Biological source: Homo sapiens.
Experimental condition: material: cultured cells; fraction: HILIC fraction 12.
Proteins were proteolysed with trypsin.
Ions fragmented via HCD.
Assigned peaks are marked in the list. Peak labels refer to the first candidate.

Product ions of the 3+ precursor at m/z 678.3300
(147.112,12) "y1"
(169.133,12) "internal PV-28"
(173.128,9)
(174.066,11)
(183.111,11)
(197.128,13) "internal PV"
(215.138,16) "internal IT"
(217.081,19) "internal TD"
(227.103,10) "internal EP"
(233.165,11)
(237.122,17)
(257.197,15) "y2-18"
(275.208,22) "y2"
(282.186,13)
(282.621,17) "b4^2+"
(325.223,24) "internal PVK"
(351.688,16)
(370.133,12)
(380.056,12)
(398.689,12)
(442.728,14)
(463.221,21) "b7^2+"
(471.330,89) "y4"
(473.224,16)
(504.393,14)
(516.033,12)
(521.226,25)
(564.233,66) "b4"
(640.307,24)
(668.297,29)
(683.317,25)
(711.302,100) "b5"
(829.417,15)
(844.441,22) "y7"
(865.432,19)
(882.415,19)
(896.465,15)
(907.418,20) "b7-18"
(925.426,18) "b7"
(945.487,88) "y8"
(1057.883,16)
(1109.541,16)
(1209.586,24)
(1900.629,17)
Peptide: [Carbamyl]-RGFC[Carbamidomethyl]FITYTDEEPVKK - 99%
Modifications: carbamylation on the N-terminus and carbamidomethylation on C4
Formula: C91H137N23O28S
Theoretical neutral mass: 2031.9724 Da
Share of listed intensity explained: 58%
Backbone bonds with an ion: 8 of 15
Protein match: Heterogeneous nuclear ribonucleoprotein D-like (HNRNPDL, O14979)
Organism: Homo sapiens